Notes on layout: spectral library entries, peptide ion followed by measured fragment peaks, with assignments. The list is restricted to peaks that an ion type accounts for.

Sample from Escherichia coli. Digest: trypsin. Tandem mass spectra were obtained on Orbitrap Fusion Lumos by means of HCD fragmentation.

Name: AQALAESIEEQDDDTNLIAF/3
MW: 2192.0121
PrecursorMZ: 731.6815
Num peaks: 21
166.087 80 y1
185.129 8 AL internal
200.104 20 b2
201.124 8 SI internal
237.124 100 y2
271.141 27 b3
350.210 6 y3
367.198 6 b4-NH3
369.142 13 EEQ-H2O internal
384.226 18 b4
387.152 8 EEQ internal
455.263 12 b5
459.211 7 ESIE internal
474.149 15 QDDD internal
584.306 24 b6
671.340 16 b7
766.413 21 b8-H2O
784.425 15 b8
913.467 17 b9
1042.505 10 b10
1170.568 7 b11
Probability correct: 99%